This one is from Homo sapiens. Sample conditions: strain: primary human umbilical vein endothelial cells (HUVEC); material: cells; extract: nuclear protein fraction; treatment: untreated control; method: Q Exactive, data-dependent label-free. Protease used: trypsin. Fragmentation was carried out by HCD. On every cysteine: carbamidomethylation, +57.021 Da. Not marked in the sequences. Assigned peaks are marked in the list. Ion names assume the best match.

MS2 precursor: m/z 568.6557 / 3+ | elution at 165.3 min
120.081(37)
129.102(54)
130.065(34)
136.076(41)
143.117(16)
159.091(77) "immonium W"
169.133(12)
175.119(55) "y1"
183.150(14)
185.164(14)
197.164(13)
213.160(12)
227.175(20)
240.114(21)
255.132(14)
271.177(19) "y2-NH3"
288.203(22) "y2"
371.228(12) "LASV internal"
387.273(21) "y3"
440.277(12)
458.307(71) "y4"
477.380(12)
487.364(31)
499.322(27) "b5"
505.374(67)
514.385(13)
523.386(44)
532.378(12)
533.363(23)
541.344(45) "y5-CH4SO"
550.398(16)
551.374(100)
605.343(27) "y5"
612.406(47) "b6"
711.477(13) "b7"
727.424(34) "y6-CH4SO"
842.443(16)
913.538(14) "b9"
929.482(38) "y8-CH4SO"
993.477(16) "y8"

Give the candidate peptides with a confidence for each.
1. KLASVLVSDWM(ox)AVIR [99%]

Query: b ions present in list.
b5, b6, b7 and b9.

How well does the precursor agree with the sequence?
The error is +0.7 ppm relative to the theoretical m/z of 568.6553.